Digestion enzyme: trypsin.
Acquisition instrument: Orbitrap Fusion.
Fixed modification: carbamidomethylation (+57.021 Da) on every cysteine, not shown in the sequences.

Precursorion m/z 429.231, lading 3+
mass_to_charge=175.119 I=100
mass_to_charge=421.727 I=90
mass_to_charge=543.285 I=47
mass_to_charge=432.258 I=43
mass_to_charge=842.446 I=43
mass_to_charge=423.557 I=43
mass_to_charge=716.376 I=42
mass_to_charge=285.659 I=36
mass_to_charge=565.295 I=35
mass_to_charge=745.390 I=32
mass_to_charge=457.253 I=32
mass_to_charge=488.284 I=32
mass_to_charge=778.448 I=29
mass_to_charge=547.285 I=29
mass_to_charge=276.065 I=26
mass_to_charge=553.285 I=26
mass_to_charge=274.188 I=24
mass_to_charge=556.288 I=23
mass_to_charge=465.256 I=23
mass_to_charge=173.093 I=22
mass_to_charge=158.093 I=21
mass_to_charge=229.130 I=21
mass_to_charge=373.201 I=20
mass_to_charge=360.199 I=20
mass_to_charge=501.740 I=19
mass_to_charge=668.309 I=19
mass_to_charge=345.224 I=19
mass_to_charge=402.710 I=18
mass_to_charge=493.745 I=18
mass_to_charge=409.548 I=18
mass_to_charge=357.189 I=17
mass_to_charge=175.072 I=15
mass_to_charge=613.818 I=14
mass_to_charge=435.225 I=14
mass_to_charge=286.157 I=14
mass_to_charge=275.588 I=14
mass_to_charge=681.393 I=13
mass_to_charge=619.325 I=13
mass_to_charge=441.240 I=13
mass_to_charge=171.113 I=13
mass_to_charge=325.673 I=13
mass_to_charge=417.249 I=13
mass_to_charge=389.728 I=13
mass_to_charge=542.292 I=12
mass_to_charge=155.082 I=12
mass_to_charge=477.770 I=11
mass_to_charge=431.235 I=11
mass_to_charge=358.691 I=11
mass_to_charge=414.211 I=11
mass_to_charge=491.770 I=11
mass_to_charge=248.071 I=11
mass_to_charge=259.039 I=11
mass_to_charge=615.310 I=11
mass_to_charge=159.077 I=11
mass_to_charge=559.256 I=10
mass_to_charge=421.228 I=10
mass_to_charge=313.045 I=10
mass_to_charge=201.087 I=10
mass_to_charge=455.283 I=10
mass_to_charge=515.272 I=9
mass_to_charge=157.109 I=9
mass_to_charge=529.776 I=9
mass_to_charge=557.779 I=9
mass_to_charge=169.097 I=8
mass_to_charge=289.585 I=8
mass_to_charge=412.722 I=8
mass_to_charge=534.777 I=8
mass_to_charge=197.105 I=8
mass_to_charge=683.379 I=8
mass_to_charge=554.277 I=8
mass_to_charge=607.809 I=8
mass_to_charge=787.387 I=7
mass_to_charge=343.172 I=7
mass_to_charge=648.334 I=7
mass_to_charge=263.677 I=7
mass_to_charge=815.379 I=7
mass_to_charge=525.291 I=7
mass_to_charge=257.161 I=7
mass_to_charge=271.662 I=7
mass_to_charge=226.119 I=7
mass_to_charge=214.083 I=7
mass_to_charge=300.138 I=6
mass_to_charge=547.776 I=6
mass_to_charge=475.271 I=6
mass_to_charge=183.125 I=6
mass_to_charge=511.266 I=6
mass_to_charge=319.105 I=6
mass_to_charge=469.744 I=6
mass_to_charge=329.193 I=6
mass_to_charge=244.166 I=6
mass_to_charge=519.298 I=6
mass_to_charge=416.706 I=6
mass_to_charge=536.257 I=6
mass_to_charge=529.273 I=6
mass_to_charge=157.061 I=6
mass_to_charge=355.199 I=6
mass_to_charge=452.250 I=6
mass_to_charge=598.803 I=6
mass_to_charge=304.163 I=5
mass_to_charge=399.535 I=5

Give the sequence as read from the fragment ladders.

In neutral form, the 3+ precursor at m/z 429.231 has a mass of 1284.671 Da.

With water plus a proton (19.018) as the starting point, the y ladder from the C-terminus reads:
y1 175.119: +156.101 = R
y2 304.163: +129.044 = E
y3 417.249: +113.086 = L/I
y4 488.284: +71.035 = A
y5 619.325: +131.041 = M
y6 716.376: +97.051 = P
MH+ minus the last y ion: 569.30 = an unresolved gap

With a proton (1.007) as the starting point, the b ladder from the N-terminus reads:
b 357.189: +356.182 = an unresolved gap
b 414.211: +57.022 = G

Across the two ladders, b 414.211 to the complement of y 716.376: 156.10 = R

From these steps alone: <356.182>GRPMALER. I and L are not distinguished.

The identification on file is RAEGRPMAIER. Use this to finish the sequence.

356.182 Da is RAE, whose residues add up to 356.181.
The peptide's calculated mass is 1284.672 Da.

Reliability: high, 99%
Interpreted peaks: 175.119 y1, 423.557 prec-NH3+++, 716.376 y6, 285.659 b5++, 565.295 y10++, 488.284 y4, 547.285 b10-H2O++, 553.285 b5-NH3, 556.288 b10++, 465.256 y8++, 158.093 y1-NH3, 357.189 b3, 435.225 b8++, 619.325 y5, 325.673 b6-NH3++, 417.249 y3, 358.691 y6++, 414.211 b4, 491.770 b9++, 157.109 y1-H2O, 529.776 y9++, 343.172 int EGR, 300.138 int PMA, 547.776 b10-NH3++, 329.193 a3, 304.163 y2